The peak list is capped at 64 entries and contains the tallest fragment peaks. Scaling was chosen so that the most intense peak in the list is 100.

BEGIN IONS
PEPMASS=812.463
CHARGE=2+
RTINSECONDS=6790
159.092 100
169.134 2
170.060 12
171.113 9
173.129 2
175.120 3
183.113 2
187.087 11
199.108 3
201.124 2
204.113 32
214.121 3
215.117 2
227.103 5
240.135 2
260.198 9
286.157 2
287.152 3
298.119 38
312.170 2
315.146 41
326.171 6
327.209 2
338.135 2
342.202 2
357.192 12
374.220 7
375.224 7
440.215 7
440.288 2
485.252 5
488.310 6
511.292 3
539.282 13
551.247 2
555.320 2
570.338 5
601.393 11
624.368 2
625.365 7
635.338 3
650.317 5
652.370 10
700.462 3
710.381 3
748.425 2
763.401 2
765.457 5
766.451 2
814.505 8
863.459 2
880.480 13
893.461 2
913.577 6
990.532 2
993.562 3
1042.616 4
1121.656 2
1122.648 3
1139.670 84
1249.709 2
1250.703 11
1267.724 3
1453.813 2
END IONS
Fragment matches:
y2 +LK 260.198
y3 +D 375.224
y4 +L 488.310
y5 +L 601.393
y6 +V 700.462
y7 +N 814.505
y8 +V 913.577
y9 +E 1042.616
y10 +P 1139.670
y10²⁺ 570.338
y11 +Q 1267.724
y12 +W 1453.813
b2 +AV 171.113
b3 +W 357.192
b4 +Q 485.252
y10-H2O 1121.656
y10-NH3 1122.648
y11-NH3 1250.703
y11-H2O²⁺ 625.365
int(PE-CO) 199.108
int(VN) 214.121
int(PE) 227.103
int(VW) 286.157
int(WQ-CO) 287.152
int(WQ) 315.146
int(PEV) 326.171
int(LLD) 342.202
int(PEVN) 440.215
int(NVLL) 440.288
int(PEVNV) 539.282
int(PEVNVL) 652.370
Imm-W 159.092
Candidate peptides:
  AVWQPEVNVLLDLK, probability 99%
Chemical formula: C76H122N18O21; Matched intensity: 69%; Observed mass: 1622.911 Da; Order not shown by the fragments: A1-V2, L13-K14

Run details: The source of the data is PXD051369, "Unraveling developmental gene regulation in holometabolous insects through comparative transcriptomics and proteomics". The sample material stems from Bombyx mori. Sample details: material: whole animal; time: egg, freshly laid (white); stage: egg. Protein digestion was performed with trypsin. The measurements used Orbitrap Exploris 480 as the mass spectrometer and HCD for fragmentation.